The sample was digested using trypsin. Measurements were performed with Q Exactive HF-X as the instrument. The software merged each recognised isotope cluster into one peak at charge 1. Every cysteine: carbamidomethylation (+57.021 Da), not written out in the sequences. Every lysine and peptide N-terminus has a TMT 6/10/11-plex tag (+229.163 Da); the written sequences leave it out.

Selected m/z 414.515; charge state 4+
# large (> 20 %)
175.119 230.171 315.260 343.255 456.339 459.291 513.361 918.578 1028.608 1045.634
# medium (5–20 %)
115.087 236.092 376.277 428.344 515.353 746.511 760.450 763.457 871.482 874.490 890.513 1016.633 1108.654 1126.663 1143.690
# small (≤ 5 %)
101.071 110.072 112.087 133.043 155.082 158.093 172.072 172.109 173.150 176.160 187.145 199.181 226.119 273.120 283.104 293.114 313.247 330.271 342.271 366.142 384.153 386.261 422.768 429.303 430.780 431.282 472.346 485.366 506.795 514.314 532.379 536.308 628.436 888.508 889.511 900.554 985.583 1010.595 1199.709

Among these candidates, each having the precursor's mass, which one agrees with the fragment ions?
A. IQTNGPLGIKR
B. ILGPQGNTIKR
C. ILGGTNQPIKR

B; ILGPQGNTIKR. Matched fragment ions of the b and y series: 4 for A, 11 for B and 7 for C.

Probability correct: 99%
Fragment annotation:
513.361  b3
343.255  b1
1028.608  y7-NH3
230.171  cleaved tag
1045.634  y7
315.260  a1
456.339  b2
459.291  y6^2
175.119  y1
515.353  y2-NH3
428.344  a2
746.511  y4
226.119  int PQ
155.082  int GP
628.436  y3-NH3
1010.595  b8
900.554  y6-NH3
273.120  int GNT
1199.709  y9
485.366  a3
532.379  y2
101.071  imm Q
172.072  int GN
112.087  imm R-NH3
514.314  y7-H2O^2
430.780  y5^2
158.093  y1-NH3